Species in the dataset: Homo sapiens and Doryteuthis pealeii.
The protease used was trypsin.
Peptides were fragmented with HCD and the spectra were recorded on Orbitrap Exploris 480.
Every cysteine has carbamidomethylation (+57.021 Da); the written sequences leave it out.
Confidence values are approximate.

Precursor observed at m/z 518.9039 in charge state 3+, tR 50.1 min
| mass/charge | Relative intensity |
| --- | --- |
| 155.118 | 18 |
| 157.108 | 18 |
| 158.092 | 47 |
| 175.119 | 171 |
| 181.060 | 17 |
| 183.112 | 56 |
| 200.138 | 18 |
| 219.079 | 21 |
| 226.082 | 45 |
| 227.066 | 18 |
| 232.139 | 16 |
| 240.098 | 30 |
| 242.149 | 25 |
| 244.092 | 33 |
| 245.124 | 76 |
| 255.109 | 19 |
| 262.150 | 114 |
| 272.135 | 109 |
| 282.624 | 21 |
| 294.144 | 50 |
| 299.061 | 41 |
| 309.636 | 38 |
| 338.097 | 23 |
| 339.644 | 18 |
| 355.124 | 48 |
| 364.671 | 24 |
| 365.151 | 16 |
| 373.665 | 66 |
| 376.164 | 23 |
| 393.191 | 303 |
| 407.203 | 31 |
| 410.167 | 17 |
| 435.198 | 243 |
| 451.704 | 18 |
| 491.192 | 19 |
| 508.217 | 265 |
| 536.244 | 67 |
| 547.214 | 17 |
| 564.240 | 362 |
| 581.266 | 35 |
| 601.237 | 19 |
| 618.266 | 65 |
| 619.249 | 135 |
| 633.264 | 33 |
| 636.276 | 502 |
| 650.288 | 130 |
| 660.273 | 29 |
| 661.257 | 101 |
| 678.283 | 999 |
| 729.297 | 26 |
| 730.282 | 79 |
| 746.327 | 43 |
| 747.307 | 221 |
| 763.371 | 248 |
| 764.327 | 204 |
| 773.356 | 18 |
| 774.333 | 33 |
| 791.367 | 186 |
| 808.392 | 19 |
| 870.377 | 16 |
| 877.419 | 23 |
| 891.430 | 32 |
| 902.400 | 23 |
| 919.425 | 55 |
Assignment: RDYENLQQDMSR
Estimated confidence: 0.99
Modifications: none; Formula: C62H99N21O24S; From protein: Kinesin heavy chain (P21613); Measured neutral mass: 1553.690 Da; Order taken from the database: R1-D2
Ion assignments: 175.119 (y1 +R) | 262.150 (y2 +S) | 393.191 (y3 +M) | 508.217 (y4 +D) | 636.276 (y5 +Q) | 764.327 (y6 +Q) | 877.419 (y7 +L) | 272.135 (b2 +RD) | 435.198 (b3 +Y) | 564.240 (b4 +E) | 282.624 (b4^2) | 678.283 (b5 +N) | 339.644 (b5^2) | 791.367 (b6 +L) | 919.425 (b7 +Q) | 157.108 (y1-H2O) | 158.092 (y1-NH3) | 245.124 (y2-NH3) | 376.164 (y3-NH3) | 491.192 (y4-NH3) | 618.266 (y5-H2O) | 619.249 (y5-NH3) | 309.636 (y5-H2O^2) | 746.327 (y6-H2O) | 747.307 (y6-NH3) | 373.665 (y6-H2O^2) | 255.109 (b2-NH3) | 547.214 (b4-NH3) | 660.273 (b5-H2O) | 661.257 (b5-NH3) | 773.356 (b6-H2O) | 774.333 (b6-NH3) | 902.400 (b7-NH3) | 451.704 (b7-NH3^2) | 407.203 (a3) | 536.244 (a4) | 650.288 (a5) | 763.371 (a6) | 891.430 (a7) | 219.079 (internal MS) | 226.082 (internal EN-H2O) | 242.149 (internal LQ) | 244.092 (internal EN)